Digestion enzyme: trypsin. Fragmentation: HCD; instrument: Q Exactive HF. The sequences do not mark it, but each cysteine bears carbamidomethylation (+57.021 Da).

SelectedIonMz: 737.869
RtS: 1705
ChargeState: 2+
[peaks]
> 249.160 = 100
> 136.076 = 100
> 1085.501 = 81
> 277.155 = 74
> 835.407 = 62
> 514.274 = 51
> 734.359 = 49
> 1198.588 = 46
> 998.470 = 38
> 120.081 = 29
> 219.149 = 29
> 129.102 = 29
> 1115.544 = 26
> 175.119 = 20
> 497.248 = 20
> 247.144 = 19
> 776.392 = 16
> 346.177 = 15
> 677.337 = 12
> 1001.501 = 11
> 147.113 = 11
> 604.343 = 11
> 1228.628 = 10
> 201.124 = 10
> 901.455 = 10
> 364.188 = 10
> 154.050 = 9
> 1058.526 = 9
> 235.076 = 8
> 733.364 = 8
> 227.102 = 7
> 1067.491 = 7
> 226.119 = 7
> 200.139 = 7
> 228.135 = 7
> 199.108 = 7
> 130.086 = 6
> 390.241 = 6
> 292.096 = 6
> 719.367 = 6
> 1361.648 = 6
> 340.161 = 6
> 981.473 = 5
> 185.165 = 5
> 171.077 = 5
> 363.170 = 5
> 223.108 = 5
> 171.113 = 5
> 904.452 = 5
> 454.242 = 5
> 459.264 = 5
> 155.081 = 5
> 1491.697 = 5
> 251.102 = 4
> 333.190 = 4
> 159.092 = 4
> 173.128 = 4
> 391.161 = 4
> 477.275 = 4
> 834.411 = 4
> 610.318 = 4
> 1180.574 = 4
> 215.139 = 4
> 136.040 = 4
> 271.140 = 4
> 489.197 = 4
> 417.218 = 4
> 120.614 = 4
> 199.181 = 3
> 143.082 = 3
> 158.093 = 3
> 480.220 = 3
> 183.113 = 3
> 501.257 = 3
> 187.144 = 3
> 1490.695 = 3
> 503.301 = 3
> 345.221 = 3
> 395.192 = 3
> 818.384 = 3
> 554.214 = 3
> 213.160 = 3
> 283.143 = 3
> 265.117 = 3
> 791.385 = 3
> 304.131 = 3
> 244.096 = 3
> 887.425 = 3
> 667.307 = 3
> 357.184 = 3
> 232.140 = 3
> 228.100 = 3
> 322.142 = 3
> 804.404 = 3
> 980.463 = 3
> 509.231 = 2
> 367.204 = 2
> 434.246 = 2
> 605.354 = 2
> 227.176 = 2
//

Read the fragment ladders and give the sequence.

For precursor m/z 737.869 and charge 2+: neutral mass 1473.723 Da.

y ladder, read from the C-terminal end, beginning with water plus a proton (19.018):
y1 175.119: +156.101 = R
y? 417.218: +242.099 = possibly N + Q (order not shown)
y? 514.274: +97.056 = P
y? 677.337: +163.063 = Y
y? 734.359: +57.022 = G
y? 835.407: +101.048 = T
y? 998.470: +163.063 = Y
y? 1085.501: +87.031 = S
y? 1198.588: +113.087 = L/I
y? 1361.648: +163.060 = Y
Final y -> MH+: 113.08 = L/I

b fragments, read from the N-terminus, starting with one proton (1.007):
b2 277.155: +276.148 = possibly L/I + Y (order not shown)
b3 390.241: +113.086 = L/I
b4 477.275: +87.034 = S
b? 1058.526: +581.251 = a gap, not read here
b? 1115.544: +57.018 = G
Gap between the last b ion and the whole peptide (MH+, less water): 341.18 = a gap, not read here

Across the two ladders, b 1115.544 to the complement of y 175.119: 185.07 = possibly A + N, or G + Q (order not shown)

Partial sequence: LYLSYTGYPG<185.07>R. Mass does not tell L from I, so L stands for either.

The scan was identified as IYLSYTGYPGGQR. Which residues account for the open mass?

185.07 Da is GQ, whose residues add up to 185.080.
Total: 1473.725 Da calculated, 1473.723 Da from the precursor.

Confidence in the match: near certain
Identified fragments:
| m/z | ion |
|---|---|
| 175.119 | y1 |
| 417.218 | y4 |
| 514.274 | y5 |
| 677.337 | y6 |
| 734.359 | y7 |
| 835.407 | y8 |
| 998.470 | y9 |
| 1085.501 | y10 |
| 1198.588 | y11 |
| 1361.648 | y12 |
| 277.155 | b2 |
| 390.241 | b3 |
| 477.275 | b4 |
| 1058.526 | b9 |
| 1115.544 | b10 |
| 158.093 | y1-NH3 |
| 497.248 | y5-NH3 |
| 818.384 | y8-NH3 |
| 980.463 | y9-H2O |
| 1067.491 | y10-H2O |
| 1180.574 | y11-H2O |
| 459.264 | b4-H2O |
| 249.160 | a2 |
| 155.081 | int. PG |
| 173.128 | int. LS-CO |
| 183.113 | int. LS-H2O |
| 201.124 | int. LS |
| 223.108 | int. SY-CO |
| 251.102 | int. SY |
| 265.117 | int. YT |
| 304.131 | int. YTG-H2O |
| 322.142 | int. YTG |
| 340.161 | int. PGGQ |
| 346.177 | int. YLS-H2O |
| 364.188 | int. YLS |
| 136.076 | immonium Y |
Looks chimeric with: FVIGGPQGDTGLTGR (2+), giving y2 232.140, b2 247.144, y3 333.190, y6 604.343, y7 719.367, y8 776.392, y9 904.452, y10 1001.501, y13 1228.628